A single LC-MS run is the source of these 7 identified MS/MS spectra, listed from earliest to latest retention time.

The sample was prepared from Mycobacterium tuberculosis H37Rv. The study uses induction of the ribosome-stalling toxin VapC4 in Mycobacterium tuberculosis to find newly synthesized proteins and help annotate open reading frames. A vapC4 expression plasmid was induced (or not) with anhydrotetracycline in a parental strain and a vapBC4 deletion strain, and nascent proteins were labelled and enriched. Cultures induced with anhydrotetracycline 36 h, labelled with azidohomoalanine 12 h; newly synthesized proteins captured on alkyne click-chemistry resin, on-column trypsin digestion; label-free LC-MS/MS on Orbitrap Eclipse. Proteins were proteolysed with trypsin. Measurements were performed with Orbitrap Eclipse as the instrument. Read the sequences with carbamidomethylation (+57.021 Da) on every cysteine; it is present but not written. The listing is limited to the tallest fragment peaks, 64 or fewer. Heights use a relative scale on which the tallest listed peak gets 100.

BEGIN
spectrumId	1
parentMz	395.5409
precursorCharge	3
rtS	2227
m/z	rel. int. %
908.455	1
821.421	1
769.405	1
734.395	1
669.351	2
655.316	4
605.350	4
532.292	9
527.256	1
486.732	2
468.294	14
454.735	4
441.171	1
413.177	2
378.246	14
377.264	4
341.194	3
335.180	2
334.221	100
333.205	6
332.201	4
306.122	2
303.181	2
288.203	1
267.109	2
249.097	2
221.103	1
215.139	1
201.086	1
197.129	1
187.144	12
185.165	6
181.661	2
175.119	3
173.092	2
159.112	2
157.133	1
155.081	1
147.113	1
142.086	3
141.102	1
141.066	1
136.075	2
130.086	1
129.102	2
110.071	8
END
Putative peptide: VISSEHPM(ox)LR (confidence 0.90)
Peak annotations:
H immonium 110.07
y(1)+ 175.12
a(2)+ 185.17
y(2)+ 288.20
y(5)-CH4SO++ 303.18
y(5)++ 335.18
y(8)-CH4SO++ 454.74
y(4)-CH4SO+ 468.29
y(8)++ 486.73
y(4)+ 532.29
y(5)-CH4SO+ 605.35
y(5)+ 669.35
y(6)-CH4SO+ 734.40
y(8)-CH4SO+ 908.46

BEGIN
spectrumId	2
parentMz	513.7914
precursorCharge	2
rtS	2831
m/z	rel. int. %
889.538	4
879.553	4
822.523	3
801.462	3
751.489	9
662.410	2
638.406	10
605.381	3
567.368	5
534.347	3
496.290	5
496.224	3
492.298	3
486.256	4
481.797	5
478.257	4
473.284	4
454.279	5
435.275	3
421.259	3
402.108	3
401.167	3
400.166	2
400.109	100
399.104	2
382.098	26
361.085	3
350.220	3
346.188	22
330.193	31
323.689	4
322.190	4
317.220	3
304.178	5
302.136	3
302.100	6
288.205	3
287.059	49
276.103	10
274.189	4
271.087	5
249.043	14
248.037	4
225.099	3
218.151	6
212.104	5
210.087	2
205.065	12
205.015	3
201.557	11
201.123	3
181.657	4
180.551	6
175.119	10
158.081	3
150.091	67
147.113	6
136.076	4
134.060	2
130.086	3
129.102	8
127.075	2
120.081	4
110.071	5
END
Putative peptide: M(ox)GALALHVAK (confidence 0.90)
Peak annotations:
H immonium 110.07
y(1)-H2O+ 129.10
y(1)-NH3+ 130.09
y(1)+ 147.11
y(2)-NH3+ 201.12
b(2)+ 205.07
b(3)-CH4SO+ 212.10
y(2)+ 218.15
b(3)+ 276.10
y(3)+ 317.22
y(4)+ 454.28
parent-CH4SO++ 481.80
y(5)+ 567.37
y(6)+ 638.41
y(7)+ 751.49
y(8)+ 822.52
y(9)+ 879.55

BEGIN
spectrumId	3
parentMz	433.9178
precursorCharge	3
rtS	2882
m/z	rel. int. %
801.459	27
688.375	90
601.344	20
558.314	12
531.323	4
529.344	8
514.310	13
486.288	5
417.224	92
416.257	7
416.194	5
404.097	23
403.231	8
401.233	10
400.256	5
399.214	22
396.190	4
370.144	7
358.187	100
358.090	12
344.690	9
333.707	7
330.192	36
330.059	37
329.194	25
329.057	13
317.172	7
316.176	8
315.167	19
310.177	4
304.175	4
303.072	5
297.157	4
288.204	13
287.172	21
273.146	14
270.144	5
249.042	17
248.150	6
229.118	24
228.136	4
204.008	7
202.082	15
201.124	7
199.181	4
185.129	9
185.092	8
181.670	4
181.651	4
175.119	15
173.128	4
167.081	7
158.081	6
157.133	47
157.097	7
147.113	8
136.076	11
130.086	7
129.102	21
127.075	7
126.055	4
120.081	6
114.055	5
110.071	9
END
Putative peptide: ALSGGLISSGKPGR (confidence 0.99)
Peak annotations:
a(2)+ 157.13
y(1)+ 175.12
b(2)+ 185.13
internal SGG 202.08
internal GGL 228.14
internal LSGG 315.17
y(3)+ 329.19
y(7)++ 344.69
y(8)++ 401.23
y(5)+ 514.31
y(12)++ 558.31
y(6)+ 601.34
y(7)+ 688.38
y(8)+ 801.46

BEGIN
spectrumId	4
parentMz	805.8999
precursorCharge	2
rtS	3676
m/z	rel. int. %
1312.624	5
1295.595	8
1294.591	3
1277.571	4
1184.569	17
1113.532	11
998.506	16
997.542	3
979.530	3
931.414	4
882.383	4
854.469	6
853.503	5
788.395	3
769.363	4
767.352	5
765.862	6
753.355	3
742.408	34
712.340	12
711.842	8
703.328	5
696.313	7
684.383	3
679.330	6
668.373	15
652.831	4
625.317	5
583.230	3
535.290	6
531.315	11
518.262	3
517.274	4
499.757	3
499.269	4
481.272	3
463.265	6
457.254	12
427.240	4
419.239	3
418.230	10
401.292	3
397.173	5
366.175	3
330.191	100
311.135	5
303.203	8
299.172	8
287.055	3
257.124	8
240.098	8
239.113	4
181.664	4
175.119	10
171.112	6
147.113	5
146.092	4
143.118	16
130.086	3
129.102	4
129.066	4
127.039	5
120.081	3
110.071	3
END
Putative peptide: AVQQADGSWHIDGVK (confidence 0.99)
Peak annotations:
H immonium 110.07
y(1)-H2O+ 129.10
y(1)-NH3+ 130.09
a(2)+ 143.12
y(1)+ 147.11
b(2)+ 171.11
b(3)+ 299.17
y(3)+ 303.20
internal HID 366.18
y(4)+ 418.23
y(9)++ 499.76
y(5)+ 531.32
y(6)+ 668.37
y(13)-H2O++ 711.84
y(13)-NH3++ 712.34
y(9)+ 998.51
y(10)+ 1113.53
y(11)+ 1184.57
y(12)-NH3+ 1295.60
y(12)+ 1312.62

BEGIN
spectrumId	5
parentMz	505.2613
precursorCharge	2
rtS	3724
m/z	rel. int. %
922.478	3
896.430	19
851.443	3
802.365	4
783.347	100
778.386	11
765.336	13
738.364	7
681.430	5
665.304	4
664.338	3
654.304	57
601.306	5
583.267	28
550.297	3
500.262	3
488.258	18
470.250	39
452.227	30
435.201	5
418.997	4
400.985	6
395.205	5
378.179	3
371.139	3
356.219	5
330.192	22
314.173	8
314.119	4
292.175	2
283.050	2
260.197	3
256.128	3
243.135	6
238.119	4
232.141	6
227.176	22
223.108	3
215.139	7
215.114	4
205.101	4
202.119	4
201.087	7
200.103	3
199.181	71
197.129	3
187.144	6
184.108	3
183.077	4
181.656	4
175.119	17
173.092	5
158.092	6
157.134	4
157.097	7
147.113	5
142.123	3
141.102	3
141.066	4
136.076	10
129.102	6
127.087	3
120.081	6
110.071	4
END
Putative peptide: LLEAMGYGR (confidence 0.99)
Peak annotations:
Y immonium 136.08
y(1)-NH3+ 158.09
internal EA-CO 173.09
y(1)+ 175.12
internal EA-H2O 183.08
a(2)+ 199.18
internal EA 201.09
y(2)-NH3+ 215.11
internal LE-CO 215.14
b(2)+ 227.18
y(2)+ 232.14
internal LE 243.14
internal LEA 314.17
b(3)+ 356.22
y(3)-NH3+ 378.18
y(3)+ 395.21
y(4)-NH3+ 435.20
y(4)+ 452.23
y(5)+ 583.27
y(6)+ 654.30
y(7)-H2O+ 765.34
b(7)+ 778.39
y(7)+ 783.35
y(8)+ 896.43

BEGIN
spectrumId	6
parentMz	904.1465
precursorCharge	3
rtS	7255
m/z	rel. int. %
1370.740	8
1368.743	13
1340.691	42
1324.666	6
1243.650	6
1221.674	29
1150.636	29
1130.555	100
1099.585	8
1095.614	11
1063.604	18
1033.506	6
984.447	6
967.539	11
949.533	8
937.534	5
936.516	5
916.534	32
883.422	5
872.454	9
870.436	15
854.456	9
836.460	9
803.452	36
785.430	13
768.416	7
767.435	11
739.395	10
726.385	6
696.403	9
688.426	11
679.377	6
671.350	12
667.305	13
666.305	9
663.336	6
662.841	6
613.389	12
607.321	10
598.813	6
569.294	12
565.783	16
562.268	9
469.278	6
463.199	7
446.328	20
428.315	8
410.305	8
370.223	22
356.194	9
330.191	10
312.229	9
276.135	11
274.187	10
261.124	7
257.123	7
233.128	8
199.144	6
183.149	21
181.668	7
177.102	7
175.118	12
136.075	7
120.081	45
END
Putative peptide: GAGAVLNIASIAGFQPIPYMAVYSATK (confidence 0.99)
Peak annotations:
F immonium 120.08
Y immonium 136.08
internal PY-CO 233.13
b(4)+ 257.12
internal PY 261.12
internal FQ 276.14
b(5)+ 356.19
internal PYMA 463.20
b(6)+ 469.28
internal PYMAV 562.27
y(10)++ 565.78
y(5)+ 569.29
b(8)-NH3+ 679.38
b(8)+ 696.40
y(7)+ 739.40
b(9)+ 767.44
b(10)-H2O+ 836.46
y(8)+ 870.44
y(16)++ 872.45
b(11)-H2O+ 949.53
b(11)+ 967.54
y(9)+ 1033.51
b(13)+ 1095.61
y(10)+ 1130.56
y(11)+ 1243.65
y(12)+ 1340.69
b(15)+ 1370.74

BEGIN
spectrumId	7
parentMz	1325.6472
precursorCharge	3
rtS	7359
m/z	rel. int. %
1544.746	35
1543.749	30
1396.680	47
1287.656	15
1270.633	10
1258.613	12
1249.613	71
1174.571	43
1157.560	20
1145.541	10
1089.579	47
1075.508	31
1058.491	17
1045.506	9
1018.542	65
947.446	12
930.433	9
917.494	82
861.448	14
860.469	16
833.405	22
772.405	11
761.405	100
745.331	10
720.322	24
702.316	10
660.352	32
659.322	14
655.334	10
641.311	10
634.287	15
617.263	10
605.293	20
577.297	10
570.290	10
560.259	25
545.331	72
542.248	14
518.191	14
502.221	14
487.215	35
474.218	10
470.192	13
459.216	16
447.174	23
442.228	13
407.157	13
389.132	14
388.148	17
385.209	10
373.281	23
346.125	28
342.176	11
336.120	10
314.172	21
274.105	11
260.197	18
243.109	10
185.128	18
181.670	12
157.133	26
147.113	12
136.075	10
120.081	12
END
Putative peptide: ALEAGYDLNQVLTTEDLVSGENVFFCATGVTDGDLLK (confidence 0.99)
Peak annotations:
F immonium 120.08
Y immonium 136.08
y(1)+ 147.11
a(2)+ 157.13
b(2)+ 185.13
internal NQ 243.11
y(2)+ 260.20
internal SGE 274.11
b(3)+ 314.17
internal GYD 336.12
internal NQV 342.18
internal TED 346.13
y(3)+ 373.28
b(4)+ 385.21
internal SGEN 388.15
internal TDGD 389.13
internal AGYD 407.16
b(5)+ 442.23
internal TTED 447.17
y(5)+ 545.33
a(6)+ 577.30
b(6)+ 605.29
y(6)+ 660.35
b(7)-H2O+ 702.32
b(7)+ 720.32
y(7)+ 761.41
b(8)+ 833.41
y(8)+ 860.47
y(9)+ 917.49
b(9)+ 947.45
y(10)+ 1018.54
b(10)-NH3+ 1058.49
b(10)+ 1075.51
y(11)+ 1089.58
b(11)-NH3+ 1157.56
b(11)+ 1174.57
y(12)+ 1249.61
b(12)-NH3+ 1270.63
b(12)+ 1287.66
y(13)+ 1396.68
y(14)+ 1543.75
y(14)+ M+1 1544.75